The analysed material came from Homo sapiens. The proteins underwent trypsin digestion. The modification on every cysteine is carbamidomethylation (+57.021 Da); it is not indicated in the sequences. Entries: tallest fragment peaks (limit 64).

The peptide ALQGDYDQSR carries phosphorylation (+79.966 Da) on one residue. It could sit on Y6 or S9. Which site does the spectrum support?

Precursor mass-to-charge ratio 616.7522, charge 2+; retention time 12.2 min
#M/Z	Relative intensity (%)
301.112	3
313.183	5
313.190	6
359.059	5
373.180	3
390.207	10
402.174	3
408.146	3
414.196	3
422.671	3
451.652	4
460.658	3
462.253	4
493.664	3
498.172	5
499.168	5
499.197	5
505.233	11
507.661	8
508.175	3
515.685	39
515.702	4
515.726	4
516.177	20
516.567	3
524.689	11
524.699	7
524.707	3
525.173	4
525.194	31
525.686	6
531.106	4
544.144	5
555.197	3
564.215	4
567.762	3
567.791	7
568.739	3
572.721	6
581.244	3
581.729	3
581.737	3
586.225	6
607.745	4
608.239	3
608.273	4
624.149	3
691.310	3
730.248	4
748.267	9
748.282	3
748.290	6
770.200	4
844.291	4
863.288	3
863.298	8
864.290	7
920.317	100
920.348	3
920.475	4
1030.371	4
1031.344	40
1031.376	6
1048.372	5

site: Y6 | peptide: ALQGDY[+79.9663]DQSR. A fit to y3 at 390.207 and y4 at 505.233 is obtained with Y6 and not with S9.

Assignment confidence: 99%
Peak assignments: 390.21 [y3 +QSR], 505.23 [y4 +D], 748.27 [y5 +Y[+79.9663]], 863.30 [y6 +D], 920.32 [y7 +G], 460.66 [y7++], 1048.37 [y8 +Q], 524.69 [y8++], 581.24 [y9++ +L], 313.19 [b3 +ALQ], 373.18 [y3-NH3], 730.25 [y5-H2O], 451.65 [y7-H2O++], 1030.37 [y8-H2O], 1031.34 [y8-NH3], 515.69 [y8-H2O++], 516.18 [y8-NH3++], 572.72 [y9-NH3++], 567.76 [prec-H3PO4++], 607.75 [prec-H2O++], 608.24 [prec-NH3++], 301.11 [internal-QGD], 414.20 [internal-LQGD], 544.14 [internal-QGDY[+79.9663]]